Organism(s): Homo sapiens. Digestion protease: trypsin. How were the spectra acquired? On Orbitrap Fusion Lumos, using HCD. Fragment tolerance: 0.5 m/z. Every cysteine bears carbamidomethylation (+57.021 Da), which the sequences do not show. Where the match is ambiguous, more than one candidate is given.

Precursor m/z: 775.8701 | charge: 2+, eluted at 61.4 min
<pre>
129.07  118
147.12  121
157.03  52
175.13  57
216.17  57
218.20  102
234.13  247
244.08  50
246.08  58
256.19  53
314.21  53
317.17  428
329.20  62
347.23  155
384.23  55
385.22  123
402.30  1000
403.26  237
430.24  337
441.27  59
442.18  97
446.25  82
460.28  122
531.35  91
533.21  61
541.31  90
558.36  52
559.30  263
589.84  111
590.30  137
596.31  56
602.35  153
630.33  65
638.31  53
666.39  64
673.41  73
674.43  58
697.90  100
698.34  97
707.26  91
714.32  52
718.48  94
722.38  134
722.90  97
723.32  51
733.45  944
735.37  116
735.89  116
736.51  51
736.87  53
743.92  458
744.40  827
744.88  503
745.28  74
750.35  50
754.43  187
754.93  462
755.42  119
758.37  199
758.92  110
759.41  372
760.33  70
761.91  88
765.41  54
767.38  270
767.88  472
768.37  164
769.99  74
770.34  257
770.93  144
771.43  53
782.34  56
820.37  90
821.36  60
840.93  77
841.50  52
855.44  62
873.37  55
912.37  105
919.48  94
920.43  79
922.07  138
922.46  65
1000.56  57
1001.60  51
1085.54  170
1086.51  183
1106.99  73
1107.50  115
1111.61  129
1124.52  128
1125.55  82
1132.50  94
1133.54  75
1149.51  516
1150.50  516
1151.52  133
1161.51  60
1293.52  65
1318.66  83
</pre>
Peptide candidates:
1) [+43.0058]-LTDCVVM[+15.9949]RDPASK (85%)
Modifications: carbamylation on the N-terminus and oxidation on M7
Chemical formula: C62H107N19O23S2
Precursor mass error: +1.8 ppm
Matched intensity: 23%
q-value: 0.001
Precursor neutral mass: 1549.726 Da
Residues whose order the peaks leave open: R8-D9, P10-A11
Fragment annotation:
129.07	a1 or y1-H2O
147.12	y1
157.03	b1
216.17	y2-H2O
234.13	y2
384.23	y4-H2O
385.22	y4-NH3
402.30	y4
403.26	y4 13C
460.28	y8²⁺
533.21	b4
589.84	y10²⁺
673.41	y6
697.90	y12²⁺
820.37	y7
821.36	y7 13C
919.48	y8
1000.56	y9-H2O
1132.50	b9-NH3
1133.54	b9-NH3 13C
1149.51	b9
1161.51	y10-NH3
1293.52	y11